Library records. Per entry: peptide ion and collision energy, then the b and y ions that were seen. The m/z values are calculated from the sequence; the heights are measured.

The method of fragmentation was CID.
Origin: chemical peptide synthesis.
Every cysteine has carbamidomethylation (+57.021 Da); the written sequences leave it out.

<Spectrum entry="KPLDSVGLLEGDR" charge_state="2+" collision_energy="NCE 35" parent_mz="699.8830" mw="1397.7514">
<mz_values>226.155 339.239 347.167 454.266 476.210 541.298 587.309 589.294 612.827 635.836 640.366 759.400 810.472 858.468 923.556 945.500 1052.599 1060.527 1173.611 1224.647 1270.664</mz_values>
<intensity_values>8.3 8.3 25.0 33.3 16.7 8.3 2.8 27.8 2.8 72.2 27.8 94.4 13.9 30.6 11.1 100.0 19.4 94.4 55.6 25.0 69.4</intensity_values>
<ion>"b2+" "b3+" "y3+" "b4+" "y4+" "b5+" "y11++" "y5+" "b12++" "y12++" "b6+" "y7+" "b8+" "y8+" "b9+" "y9+" "b10+" "y10+" "y11+" "b12+" "y12+"</ion>
</Spectrum>

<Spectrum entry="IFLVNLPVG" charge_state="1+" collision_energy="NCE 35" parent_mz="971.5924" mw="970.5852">
<mz_values>374.244 385.245 473.312 499.287 587.355 598.356 700.439 711.440 797.492 896.560</mz_values>
<intensity_values>2.0 1.0 2.0 3.0 13.0 3.0 100.0 4.0 4.0 16.0</intensity_values>
<ion>"b3+" "y4+" "b4+" "y5+" "b5+" "y6+" "b6+" "y7+" "b7+" "b8+"</ion>
</Spectrum>

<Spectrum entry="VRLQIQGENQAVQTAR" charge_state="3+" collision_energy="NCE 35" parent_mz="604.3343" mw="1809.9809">
<mz_values>175.119 238.135 246.156 249.163 256.177 287.669 305.705 347.204 369.261 387.217 398.245 444.238 462.767 475.262 497.319 508.760 519.788 537.270 574.331 583.817 610.404 619.336 645.368 657.842 668.870 721.871 732.900 738.462 773.426 778.413 783.423 795.484 818.942 856.464 887.469 924.526 1016.512 1038.569 1073.533 1166.628 1237.665</mz_values>
<intensity_values>4.1 2.0 7.1 3.1 4.1 4.1 2.0 21.4 10.2 7.1 4.1 8.2 13.3 72.5 16.3 3.1 25.5 25.5 100.0 99.0 28.6 77.5 60.2 10.2 73.5 13.3 24.5 27.5 15.3 7.1 17.3 8.2 17.3 4.1 10.2 14.3 2.0 4.1 6.1 2.0 3.1</intensity_values>
<ion>"y1+" "y4++" "y2+" "b4++" "b2+" "y5++" "b5++" "y3+" "b3+" "y7++" "b7++" "y8++" "b8++" "y4+" "b4+" "y9++" "b9++" "y10++" "y5+" "b10++" "b5+" "b11++" "y6+" "y12++" "b12++" "y13++" "b13++" "b6+" "y7+" "y14++" "b14++" "b7+" "b15++" "y15++" "y8+" "b8+" "y9+" "b9+" "y10+" "b10+" "b11+"</ion>
</Spectrum>

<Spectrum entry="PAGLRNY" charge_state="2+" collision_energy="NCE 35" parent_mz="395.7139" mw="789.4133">
<mz_values>169.097 182.081 226.119 296.124 305.177 311.669 339.203 452.225 495.304 565.309 609.347 622.331 693.368</mz_values>
<intensity_values>23.0 4.0 4.0 2.0 13.0 4.0 3.0 9.0 3.0 5.0 3.0 100.0 45.0</intensity_values>
<ion>"b2+" "y1+" "b3+" "y2+" "b6++" "y5++" "b4+" "y3+" "b5+" "y4+" "b6+" "y5+" "y6+"</ion>
</Spectrum>

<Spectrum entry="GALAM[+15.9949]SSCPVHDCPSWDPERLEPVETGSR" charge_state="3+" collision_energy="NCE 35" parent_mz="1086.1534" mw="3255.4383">
<mz_values>420.220 572.309 685.357 742.871 745.384 794.317 835.910 874.427 879.426 927.953 987.511 990.438 992.903 1007.968 1057.424 1065.481 1127.497 1134.011 1135.475 1143.612 1183.545 1232.072 1242.524 1256.538 1312.087 1355.603 1369.707 1399.119 1402.555 1419.120 1472.637 1887.746</mz_values>
<intensity_values>5.0 7.0 100.0 2.0 11.0 1.0 1.0 2.0 3.0 14.0 3.0 2.0 1.0 44.0 2.0 88.0 3.0 21.0 9.0 1.0 2.0 39.0 8.0 8.0 12.0 11.0 12.0 15.0 3.0 6.0 5.0 12.0</intensity_values>
<ion>"y4+" "y10++" "y12++" "y13++" "y7+" "b8+" "y14++" "y8+" "y15++" "y16++" "y9+" "b10+" "b18++" "y17++" "b19++" "y18++" "b11+" "y19++" "b20++" "y10+" "y20++" "y21++" "b12+" "b22++" "y22++" "y23++" "y12+" "y24++" "b13+" "b25++" "y25++" "b17+"</ion>
</Spectrum>

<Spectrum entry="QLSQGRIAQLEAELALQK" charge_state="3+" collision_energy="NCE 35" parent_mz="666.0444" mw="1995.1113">
<mz_values>242.150 275.171 388.255 427.746 459.293 491.775 507.795 514.262 548.317 572.377 607.343 612.838 648.357 701.419 712.878 741.936 769.420 770.446 772.456 783.447 804.939 834.476 854.484 861.481 877.992 901.499 925.510 934.534 982.543 1014.583 1142.642</mz_values>
<intensity_values>9.4 7.6 28.3 5.7 37.7 9.4 9.4 1.9 17.0 26.4 3.8 35.8 30.2 35.8 13.2 7.6 24.5 18.9 62.3 3.8 30.2 7.6 5.7 13.2 100.0 30.2 34.0 3.8 1.9 13.2 1.9</intensity_values>
<ion>"b2+" "y2+" "y3+" "b8++" "y4+" "b9++" "y9++" "b5+" "b10++" "y5+" "y11++" "b11++" "b12++" "y6+" "b13++" "y13++" "b14++" "y14++" "y7+" "b7+" "b15++" "y15++" "b8+" "b16++" "y16++" "y8+" "b17++" "y17++" "b9+" "y9+" "y10+"</ion>
</Spectrum>

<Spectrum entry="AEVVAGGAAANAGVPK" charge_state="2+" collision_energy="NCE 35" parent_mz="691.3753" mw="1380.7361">
<mz_values>201.087 244.166 300.155 343.234 399.224 400.255 428.238 470.261 471.293 527.282 541.801 584.304 585.336 591.336 655.341 656.373 726.378 727.410 797.415 798.447 855.468 911.458 912.490 982.495 983.527 1039.517 1082.595 1138.585</mz_values>
<intensity_values>1.0 41.0 5.0 12.0 4.0 6.0 1.0 9.0 6.0 5.0 4.0 4.0 16.0 4.0 15.0 25.0 15.0 26.0 11.0 12.0 14.0 4.0 42.0 6.0 23.0 18.0 5.0 100.0</intensity_values>
<ion>"b2+" "y2+" "b3+" "y3+" "b4+" "y4+" "y10++" "b5+" "y5+" "b6+" "y13++" "b7+" "y6+" "y14++" "b8+" "y7+" "b9+" "y8+" "b10+" "y9+" "y10+" "b11+" "y11+" "b12+" "y12+" "b13+" "y13+" "b14+"</ion>
</Spectrum>

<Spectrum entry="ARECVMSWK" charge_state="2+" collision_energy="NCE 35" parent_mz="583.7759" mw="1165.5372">
<mz_values>228.146 333.192 357.188 374.167 405.685 417.683 420.224 510.723 517.219 548.257 551.265 616.287 650.333 747.328 810.364 834.360 939.406 1020.439</mz_values>
<intensity_values>6.2 25.9 8.6 2.5 1.2 12.3 33.3 6.2 6.2 3.7 23.5 21.0 3.7 76.6 69.1 92.6 13.6 100.0</intensity_values>
<ion>"b2+" "y2+" "b3+" "b6++" "y6++" "b7++" "y3+" "b8++" "b4+" "y8++" "y4+" "b5+" "y5+" "b6+" "y6+" "b7+" "y7+" "b8+"</ion>
</Spectrum>

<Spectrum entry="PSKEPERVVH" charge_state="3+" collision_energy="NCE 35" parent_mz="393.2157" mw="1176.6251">
<mz_values>156.077 157.097 185.092 255.145 255.661 313.187 320.182 334.666 354.214 368.709 412.717 433.230 442.230 462.251 497.277 510.315 511.785 540.793 736.410 865.453</mz_values>
<intensity_values>25.0 7.0 5.0 2.0 6.0 4.0 1.0 1.0 3.0 37.0 3.0 8.0 17.0 8.0 58.0 3.0 27.0 100.0 23.0 6.0</intensity_values>
<ion>"y1+" "b3++" "b2+" "y2+" "y4++" "b3+" "y5++" "b6++" "y3+" "y6++" "b7++" "y7++" "b4+" "b8++" "y8++" "y4+" "b9++" "y9++" "y6+" "y7+"</ion>
</Spectrum>

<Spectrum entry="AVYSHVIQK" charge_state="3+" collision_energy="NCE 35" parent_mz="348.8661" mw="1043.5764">
<mz_values>171.113 312.695 356.211 437.743 487.324</mz_values>
<intensity_values>8.0 2.0 2.0 100.0 5.0</intensity_values>
<ion>"b2+" "y5++" "y6++" "y7++" "y4+"</ion>
</Spectrum>

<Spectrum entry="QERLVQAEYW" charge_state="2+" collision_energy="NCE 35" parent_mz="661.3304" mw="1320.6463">
<mz_values>205.097 258.108 368.160 377.714 413.233 414.210 477.754 497.203 527.294 532.780 559.285 568.240 597.301 626.362 696.299 754.421 795.367 825.458 908.451 954.500 1064.552 1117.564</mz_values>
<intensity_values>16.0 1.0 72.0 1.0 1.0 5.0 31.0 8.0 5.0 1.0 100.0 20.0 1.0 34.0 17.0 34.0 3.0 26.0 1.0 92.0 2.0 39.0</intensity_values>
<ion>"y1+" "b2+" "y2+" "b6++" "b7++" "b3+" "b8++" "y3+" "b4+" "y8++" "b9++" "y4+" "y9++" "b5+" "y5+" "b6+" "y6+" "b7+" "y7+" "b8+" "y8+" "b9+"</ion>
</Spectrum>

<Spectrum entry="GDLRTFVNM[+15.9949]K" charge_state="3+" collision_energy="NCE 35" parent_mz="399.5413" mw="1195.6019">
<mz_values>173.056 204.599 221.624 254.133 272.148 286.140 294.148 327.668 345.682 378.191 408.191 442.241 456.242 507.260 512.784 525.755 543.289 570.298 654.328 690.357</mz_values>
<intensity_values>10.0 1.0 4.0 9.0 3.0 6.0 1.0 5.0 35.0 5.0 26.0 7.0 13.0 43.0 100.0 2.0 6.0 4.0 2.0 5.0</intensity_values>
<ion>"b2+" "y3++" "b4++" "y4++" "b5++" "b3+" "y2+" "y5++" "b6++" "y6++" "y3+" "b4+" "y7++" "y4+" "y8++" "b9++" "b5+" "y9++" "y5+" "b6+"</ion>
</Spectrum>

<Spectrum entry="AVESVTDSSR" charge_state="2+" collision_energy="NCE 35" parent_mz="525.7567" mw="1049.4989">
<mz_values>171.113 175.119 262.151 300.155 332.667 349.183 387.187 440.704 464.210 486.256 490.238 565.258 587.304 664.326 702.330 751.358 789.362 880.401</mz_values>
<intensity_values>12.0 1.0 4.0 8.0 1.0 10.0 6.0 23.0 23.0 26.0 2.0 100.0 9.0 13.0 4.0 31.0 2.0 38.0</intensity_values>
<ion>"b2+" "y1+" "y2+" "b3+" "y6++" "y3+" "b4+" "y8++" "y4+" "b5+" "y9++" "y5+" "b6+" "y6+" "b7+" "y7+" "b8+" "y8+"</ion>
</Spectrum>

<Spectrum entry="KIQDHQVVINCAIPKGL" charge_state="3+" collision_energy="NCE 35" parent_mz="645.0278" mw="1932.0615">
<mz_values>243.140 317.218 375.698 379.715 414.271 425.233 436.737 474.767 485.272 493.279 527.355 531.309 542.813 588.330 592.347 598.392 622.331 656.376 668.346 703.864 724.906 750.389 758.423 760.406 782.419 808.932 846.448 849.458 872.466 901.491 902.991 948.526 985.550 1061.610 1084.618 1183.687</mz_values>
<intensity_values>2.0 2.0 5.0 3.0 44.0 8.0 2.0 22.0 5.0 5.0 11.0 20.0 3.0 19.0 4.0 9.0 5.0 2.0 7.0 27.0 4.0 2.0 10.0 100.0 1.0 2.0 4.0 4.0 14.0 12.0 29.0 6.0 8.0 5.0 4.0 1.0</intensity_values>
<ion>"b4++" "y3+" "b6++" "y7++" "y4+" "b7++" "y8++" "b8++" "b4+" "y9++" "y5+" "b9++" "y10++" "b10++" "y11++" "y6+" "b5+" "y12++" "b11++" "b12++" "y13++" "b6+" "y7+" "b13++" "y14++" "b14++" "y15++" "b7+" "y8+" "b16++" "y16++" "b8+" "y9+" "b9+" "y10+" "y11+"</ion>
</Spectrum>